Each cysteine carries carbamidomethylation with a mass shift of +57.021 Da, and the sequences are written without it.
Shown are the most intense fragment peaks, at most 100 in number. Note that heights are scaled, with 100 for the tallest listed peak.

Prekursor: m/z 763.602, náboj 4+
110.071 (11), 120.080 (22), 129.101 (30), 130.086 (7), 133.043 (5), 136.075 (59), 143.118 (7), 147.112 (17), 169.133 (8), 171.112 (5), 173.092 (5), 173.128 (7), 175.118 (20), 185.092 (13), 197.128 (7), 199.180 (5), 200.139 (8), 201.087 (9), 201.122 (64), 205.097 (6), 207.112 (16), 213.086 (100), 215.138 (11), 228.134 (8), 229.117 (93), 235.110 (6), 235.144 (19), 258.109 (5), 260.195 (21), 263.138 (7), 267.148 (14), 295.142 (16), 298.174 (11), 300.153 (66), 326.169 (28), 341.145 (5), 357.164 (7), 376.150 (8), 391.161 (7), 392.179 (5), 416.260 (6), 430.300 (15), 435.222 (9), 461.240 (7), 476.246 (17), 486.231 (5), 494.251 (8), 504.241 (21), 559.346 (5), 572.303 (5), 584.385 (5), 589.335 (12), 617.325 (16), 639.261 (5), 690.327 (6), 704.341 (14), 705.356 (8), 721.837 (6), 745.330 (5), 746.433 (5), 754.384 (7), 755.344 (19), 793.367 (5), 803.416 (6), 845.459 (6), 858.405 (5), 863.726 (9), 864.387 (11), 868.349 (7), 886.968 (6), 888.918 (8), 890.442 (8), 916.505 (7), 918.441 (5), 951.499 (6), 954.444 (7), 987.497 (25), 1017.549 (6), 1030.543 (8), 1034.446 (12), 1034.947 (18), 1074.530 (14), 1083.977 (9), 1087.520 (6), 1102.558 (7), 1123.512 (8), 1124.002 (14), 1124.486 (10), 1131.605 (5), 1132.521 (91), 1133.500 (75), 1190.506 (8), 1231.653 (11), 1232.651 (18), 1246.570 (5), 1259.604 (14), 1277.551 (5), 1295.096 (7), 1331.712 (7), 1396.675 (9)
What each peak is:
175.118  y1 +R
416.260  y4 +GAI
704.341  y6 +CQ
803.416  y7 +V
890.442  y8 +S
987.497  y9 +P
494.251  y9++
1074.530  y10 +S
1259.604  y12 +GQ
1396.675  y13 +H
888.918  y16++ +HQD
954.444  y17++ +M
1034.446  y18++ +C
1083.977  y19++ +V
1132.521  y20++ +P
755.344  y20+++
1246.570  y22++ +DI
1295.096  y23++ +P
863.726  y23+++
229.117  b2 +VE
300.153  b3 +A
690.327  y13-NH3++
1123.512  y20-H2O++
1124.002  y20-NH3++
201.122  a2
169.133  internal PV-CO
173.092  internal EA-CO
185.092  internal SP
197.128  internal PV
201.087  internal EA
213.086  internal PD
326.169  internal PDI
376.150  internal YPD
110.071  imm H
133.043  imm C(cam)
136.075  imm Y
1034.947  y18++ M+1
First choice: VEAYPDIPVCMHQDHGQSPSVCQGAIR
Confidence: 0.99
Mods: only the fixed ones | Elemental formula: C128H199N39O42S3 | Calculated monoisotopic mass: 3050.3797 Da | Matched intensity: 56% | Specificity: one end was not made by the enzyme

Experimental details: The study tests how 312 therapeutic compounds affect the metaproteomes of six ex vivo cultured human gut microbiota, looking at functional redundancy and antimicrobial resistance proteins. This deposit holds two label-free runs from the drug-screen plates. Conditions of this sample: organism: human gut metagenome; material: feces (ex vivo cultured gut microbiota). The protein sample was treated with trypsin for digestion. These are HCD spectra acquired on Orbitrap Exploris 480.